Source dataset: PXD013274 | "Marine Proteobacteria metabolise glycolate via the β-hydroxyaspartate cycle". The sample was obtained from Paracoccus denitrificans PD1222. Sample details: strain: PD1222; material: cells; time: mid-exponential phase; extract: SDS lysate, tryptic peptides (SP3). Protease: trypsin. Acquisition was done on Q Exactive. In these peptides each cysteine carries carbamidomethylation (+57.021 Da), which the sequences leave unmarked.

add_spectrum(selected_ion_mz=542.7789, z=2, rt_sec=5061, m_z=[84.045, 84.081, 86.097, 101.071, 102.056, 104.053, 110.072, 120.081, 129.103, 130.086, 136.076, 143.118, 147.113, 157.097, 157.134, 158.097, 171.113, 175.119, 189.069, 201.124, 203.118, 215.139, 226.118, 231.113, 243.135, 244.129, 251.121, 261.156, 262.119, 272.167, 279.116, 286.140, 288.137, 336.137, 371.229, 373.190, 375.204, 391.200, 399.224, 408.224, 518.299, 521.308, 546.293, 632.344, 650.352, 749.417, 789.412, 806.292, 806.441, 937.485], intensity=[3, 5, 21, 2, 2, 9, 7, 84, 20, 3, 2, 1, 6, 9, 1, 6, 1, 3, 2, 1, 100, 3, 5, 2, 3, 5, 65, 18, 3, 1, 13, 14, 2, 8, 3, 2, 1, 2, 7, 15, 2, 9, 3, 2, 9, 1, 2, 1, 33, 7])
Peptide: FMGVELFNK, probability 99%
Modified residues: none
Calculated monoisotopic mass: 1083.5423 Da
Error: +0.9 ppm
Bonds covered: 8 of 8
Source protein: D-3-phosphoglycerate dehydrogenase (Pden_0814, A1B082)
Measured neutral mass: 1083.543 Da
Residues whose order the peaks leave open: none
Labelled peaks: imm E-H2O at 84.045; imm K-NH3 at 84.081; imm L/I at 86.097; imm E at 102.056; imm M at 104.053; imm F at 120.081; y1-H2O at 129.103; y1-NH3 at 130.086; y1 at 147.113; int. GV at 157.097; int. MG at 189.069; int. EL-CO at 215.139; int. EL at 243.135; y2-NH3 at 244.129; a2 at 251.121; y2 at 261.156; int. FN at 262.119; b2 at 279.116; int. GVE at 286.140; int. MGV at 288.137; b3 at 336.137; int. LFN at 375.204; y3-NH3 at 391.200; int. GVEL at 399.224; y3 at 408.224; y4 at 521.308; y5-H2O at 632.344; y5 at 650.352; y6 at 749.417; y7-NH3 at 789.412; y7 at 806.441; y8 at 937.485